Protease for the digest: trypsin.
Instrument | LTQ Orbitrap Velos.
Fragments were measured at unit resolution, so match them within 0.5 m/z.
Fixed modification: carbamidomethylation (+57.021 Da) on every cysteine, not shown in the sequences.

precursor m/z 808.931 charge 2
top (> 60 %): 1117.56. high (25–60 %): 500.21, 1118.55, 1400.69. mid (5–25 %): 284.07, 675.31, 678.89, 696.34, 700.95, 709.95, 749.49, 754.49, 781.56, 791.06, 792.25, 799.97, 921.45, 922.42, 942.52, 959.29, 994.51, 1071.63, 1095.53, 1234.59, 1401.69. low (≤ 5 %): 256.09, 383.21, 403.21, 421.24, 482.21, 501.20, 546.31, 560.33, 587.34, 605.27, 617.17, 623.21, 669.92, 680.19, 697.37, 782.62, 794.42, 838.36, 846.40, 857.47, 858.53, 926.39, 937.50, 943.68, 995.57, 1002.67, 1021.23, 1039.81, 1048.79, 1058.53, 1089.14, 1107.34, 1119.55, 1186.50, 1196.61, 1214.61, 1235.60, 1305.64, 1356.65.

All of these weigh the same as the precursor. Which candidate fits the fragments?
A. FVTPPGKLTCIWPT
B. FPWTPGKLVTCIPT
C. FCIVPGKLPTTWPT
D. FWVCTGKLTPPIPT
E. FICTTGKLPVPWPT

E; FICTTGKLPVPWPT. How many b and y ions does each candidate match? 6 for A, 4 for B, 11 for C, 3 for D and 18 for E.

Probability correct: 0.99
Annotated peaks:
500.21,y4
696.34,y6
937.50,y8
994.51,y9
1095.53,y10
1356.65,y12
678.89,y12++
623.21,b5
680.19,b6
921.45,b8
1117.56,b10
1214.61,b11
1400.69,b12
700.95,b12++
482.21,y4-H2O
605.27,b5-H2O
799.97,p-H2O++
501.20,y4 iso1
697.37,y6 iso1
922.42,b8 iso1
995.57,y9 iso1
1118.55,b10 iso1
1401.69,b12 iso1